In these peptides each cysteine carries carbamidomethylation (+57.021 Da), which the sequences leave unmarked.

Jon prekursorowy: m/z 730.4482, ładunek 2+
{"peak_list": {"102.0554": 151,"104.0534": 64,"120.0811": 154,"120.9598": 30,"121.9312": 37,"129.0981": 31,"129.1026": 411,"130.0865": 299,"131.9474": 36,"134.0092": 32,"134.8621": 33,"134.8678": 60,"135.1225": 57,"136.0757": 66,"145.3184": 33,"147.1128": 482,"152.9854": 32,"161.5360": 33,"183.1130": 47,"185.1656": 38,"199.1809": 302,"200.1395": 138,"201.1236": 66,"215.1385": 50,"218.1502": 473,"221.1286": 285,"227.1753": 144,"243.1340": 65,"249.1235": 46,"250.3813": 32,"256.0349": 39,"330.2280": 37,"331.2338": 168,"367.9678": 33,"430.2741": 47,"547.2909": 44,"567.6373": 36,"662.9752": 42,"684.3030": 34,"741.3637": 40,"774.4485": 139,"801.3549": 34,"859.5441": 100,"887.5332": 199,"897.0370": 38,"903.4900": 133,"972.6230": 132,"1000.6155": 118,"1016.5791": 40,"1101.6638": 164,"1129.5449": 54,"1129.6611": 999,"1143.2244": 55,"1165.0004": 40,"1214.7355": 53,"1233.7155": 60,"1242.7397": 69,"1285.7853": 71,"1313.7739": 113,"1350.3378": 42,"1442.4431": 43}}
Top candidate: ILVERYLIEIAK 99%
Molecular formula: C69H118N16O18; Precursor error: +0.6 ppm; Intensity explained: 72%; Bonds covered: 7 of 11; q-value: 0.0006; Organism: Mus musculus; Neutral mass: 1458.882 Da; Stretches of unproven order: V3-Y6
Fragment annotation:
102.0554: imm(E)
129.1026: y(1)-H2O+
130.0865: y(1)-NH3+
136.0757: imm(Y)
147.1128: y(1)+
199.1809: a(2)+
200.1395: y(2)-H2O+
201.1236: y(2)-NH3+
215.1385: internal-IE-CO
218.1502: y(2)+
227.1753: b(2)+
243.1340: internal-IE
331.2338: y(3)+
774.4485: b(6)+
859.5441: a(7)+
887.5332: b(7)+
972.6230: a(8)+
1000.6155: b(8)+
1101.6638: a(9)+
1129.6611: b(9)+
1233.7155: y(10)+
1242.7397: b(10)+
1285.7853: a(11)+
1313.7739: b(11)+

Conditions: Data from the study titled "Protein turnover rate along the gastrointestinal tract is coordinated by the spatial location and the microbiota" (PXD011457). Sample: Mus musculus. Sample conditions: treatment: germ-free. Cleavage enzyme: trypsin. Fragmentation by HCD.